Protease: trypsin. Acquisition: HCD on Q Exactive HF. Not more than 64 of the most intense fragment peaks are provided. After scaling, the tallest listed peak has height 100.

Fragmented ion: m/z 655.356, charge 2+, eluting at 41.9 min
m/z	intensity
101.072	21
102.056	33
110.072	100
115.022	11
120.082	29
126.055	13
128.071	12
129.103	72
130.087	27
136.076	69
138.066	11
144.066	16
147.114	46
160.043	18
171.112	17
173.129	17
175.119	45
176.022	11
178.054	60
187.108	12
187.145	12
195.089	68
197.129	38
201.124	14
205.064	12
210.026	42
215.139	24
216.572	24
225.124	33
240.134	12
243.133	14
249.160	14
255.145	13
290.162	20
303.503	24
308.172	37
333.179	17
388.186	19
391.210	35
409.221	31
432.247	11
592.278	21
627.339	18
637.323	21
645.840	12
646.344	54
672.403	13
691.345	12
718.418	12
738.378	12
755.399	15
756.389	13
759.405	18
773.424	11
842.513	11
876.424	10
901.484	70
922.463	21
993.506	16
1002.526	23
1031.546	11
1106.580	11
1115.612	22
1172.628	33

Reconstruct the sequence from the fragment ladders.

The precursor is at m/z 655.356, its charge is 2+, and its neutral mass is 1308.697 Da.

Here is the y series, read from the C-terminus and starting from water plus a proton (19.018):
y1 147.114: +128.096 = K
y ion 333.179: +186.065 = a gap that fits W, or A + D, or E + G (order open)
y ion 432.247: +99.068 = V
y ion 592.278: +160.031 = C(+57.02)
y ion 691.345: +99.067 = V
y ion 901.484: +210.139 = a gap that fits L/I + P (order open)
y ion 1002.526: +101.042 = T
y ion 1115.612: +113.086 = L/I
y ion 1172.628: +57.016 = G
End of the y ladder to MH+: 137.08 = H

With a proton (1.007) as the starting point, the b ladder from the N-terminus reads:
b2 195.089: +194.082 = a gap that fits G + H (order open)
b3 308.172: +113.083 = L/I
b4 409.221: +101.049 = T
b ion 718.418: +309.197 = a gap of unknown composition

Reading, N- to C-terminus: HGLT[gap 210.139]VC[+57.0215]V[gap 186.065]K (unresolved stretches are given as masses). L stands for leucine or isoleucine, which have the same mass.

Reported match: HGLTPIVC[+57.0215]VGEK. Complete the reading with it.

PI weighs 210.137, for the gap of 210.139.
GE weighs 186.064, for the gap of 186.065.
Total: 1308.686 Da calculated, 1308.697 Da from the precursor.

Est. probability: 0.99
Explained peaks:
E immonium	102.056
H immonium	110.072
y1-H2O	129.103
y1-NH3	130.087
y1	147.114
b2	195.089
b3-H2O	290.162
b3	308.172
y3	333.179
b4-H2O	391.210
b4	409.221
y4	432.247
y5	592.278
parent-H2O²⁺	646.344
y6	691.345
b7	718.418
y8	901.484
y9	1002.526
y10	1115.612
y11	1172.628